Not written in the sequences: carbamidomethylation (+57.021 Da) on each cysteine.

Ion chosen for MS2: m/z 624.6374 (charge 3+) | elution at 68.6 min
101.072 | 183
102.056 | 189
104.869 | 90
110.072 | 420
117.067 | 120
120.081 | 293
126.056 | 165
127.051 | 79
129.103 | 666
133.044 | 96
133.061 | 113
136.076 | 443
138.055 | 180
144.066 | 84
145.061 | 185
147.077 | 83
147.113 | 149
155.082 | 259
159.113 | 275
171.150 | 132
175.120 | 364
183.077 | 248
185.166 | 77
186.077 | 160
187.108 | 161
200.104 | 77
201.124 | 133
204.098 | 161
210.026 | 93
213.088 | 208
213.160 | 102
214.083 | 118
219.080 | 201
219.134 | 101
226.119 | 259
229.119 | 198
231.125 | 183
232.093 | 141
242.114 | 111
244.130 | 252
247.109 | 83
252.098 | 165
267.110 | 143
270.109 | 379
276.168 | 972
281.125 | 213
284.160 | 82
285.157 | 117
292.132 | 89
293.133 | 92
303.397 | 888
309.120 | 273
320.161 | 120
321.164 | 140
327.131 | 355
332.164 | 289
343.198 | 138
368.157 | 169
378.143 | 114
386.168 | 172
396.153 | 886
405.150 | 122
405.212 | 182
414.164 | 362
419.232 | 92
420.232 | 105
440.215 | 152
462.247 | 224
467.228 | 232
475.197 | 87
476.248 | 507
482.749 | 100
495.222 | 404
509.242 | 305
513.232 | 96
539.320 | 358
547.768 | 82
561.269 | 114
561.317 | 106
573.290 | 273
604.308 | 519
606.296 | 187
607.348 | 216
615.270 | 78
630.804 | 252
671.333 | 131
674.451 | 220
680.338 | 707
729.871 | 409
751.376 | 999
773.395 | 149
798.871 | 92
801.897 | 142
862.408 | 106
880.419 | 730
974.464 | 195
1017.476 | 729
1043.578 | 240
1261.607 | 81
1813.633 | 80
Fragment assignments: 751.38 y6, 276.17 y2, 396.15 b5-H2O, 880.42 y7, 1017.48 y8, 680.34 y11++, 604.31 y5, 476.25 y4, 110.07 imm(H), 729.87 y12++, 495.22 b6-H2O, 270.11 b3, 175.12 y1, 414.16 b5, 327.13 b4, 509.24 y8++, 120.08 imm(F), 159.11 internal-SV-CO, 309.12 b4-H2O, 573.29 y9++, 155.08 a2, 244.13 internal-DK, 630.80 y10++, 183.08 b2, 974.46 b10-H2O, 102.06 imm(E), 145.06 internal-SG, 101.07 imm(Q), 405.21 y3, 386.17 a5, 252.10 b3-H2O, 187.11 internal-SV, 773.40 y13++, 267.11 internal-HE, 801.90 y14++, 232.09 internal-SGS, 343.20 internal-VDK, 671.33 y11-H2O++, 117.07 internal-SG-CO, 214.08 internal-SGS-H2O, 561.27 b11++, 242.11 a3, 862.41 y7-H2O, 513.23 b6, 798.87 b15++, 127.05 internal-SG-H2O, 200.10 internal-QA
Ranked matches:
#1 [Gln->pyro-Glu]-QASGSVVDKHEFQAETR	very high
Modified residues: cyclisation to pyroglutamate on the N-terminus; Elemental formula: C79H122N24O29; Explained intensity: 61%; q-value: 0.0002; From protein: Heat shock protein 75 kDa, mitochondrial (Trap1, A1Z6L9); Measured neutral mass: 1870.890 Da; Order not shown by the fragments: Q1-A2

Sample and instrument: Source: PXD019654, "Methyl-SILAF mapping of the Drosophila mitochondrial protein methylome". The sample was prepared from Drosophila melanogaster. Proteins were proteolysed with trypsin. Frag. method: HCD.